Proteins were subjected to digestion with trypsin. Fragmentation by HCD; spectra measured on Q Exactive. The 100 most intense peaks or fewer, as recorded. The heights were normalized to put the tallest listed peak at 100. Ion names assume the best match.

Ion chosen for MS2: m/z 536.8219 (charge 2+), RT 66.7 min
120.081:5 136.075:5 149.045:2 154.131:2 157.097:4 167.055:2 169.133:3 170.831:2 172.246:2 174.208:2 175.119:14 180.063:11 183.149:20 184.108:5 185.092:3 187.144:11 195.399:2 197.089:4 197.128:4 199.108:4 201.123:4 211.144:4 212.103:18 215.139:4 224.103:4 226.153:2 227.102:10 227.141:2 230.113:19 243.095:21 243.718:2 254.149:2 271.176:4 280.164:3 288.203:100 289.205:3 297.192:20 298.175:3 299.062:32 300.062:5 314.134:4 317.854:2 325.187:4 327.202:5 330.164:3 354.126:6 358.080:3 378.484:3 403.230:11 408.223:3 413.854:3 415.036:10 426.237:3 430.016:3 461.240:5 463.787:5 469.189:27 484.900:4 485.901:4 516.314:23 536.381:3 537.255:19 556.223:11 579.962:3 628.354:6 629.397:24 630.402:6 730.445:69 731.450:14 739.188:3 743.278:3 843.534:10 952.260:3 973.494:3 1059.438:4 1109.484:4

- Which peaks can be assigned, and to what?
  y1 +R at 175.119; y2 +I at 288.203; y3 +D at 403.230; y4 +I at 516.314; y5 +L at 629.397; y6 +T at 730.445; y7 +L at 843.534; b3 +AGT at 230.113; y2-17 at 271.176; y8-18^2 at 463.787; b3-18 at 212.103; b4-18 at 325.187; b5-18 at 426.237; internal TL-28 at 187.144; internal TL-18 at 197.128; internal TL at 215.139; y2 13C at 289.205; y5 13C at 630.402; y6 13C at 731.450

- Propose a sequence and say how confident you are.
  AGTLTLIDIR
How sure: 99%
Could also be: none in contention

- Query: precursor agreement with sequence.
  We calculate m/z 536.8217, so the error is +0.4 ppm.

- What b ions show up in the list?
  b3.

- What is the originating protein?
  Sulfurtransferase (THSYN_19520, A0A2K8UBG1), residues 59 to 68.

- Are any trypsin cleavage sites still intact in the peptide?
  None present.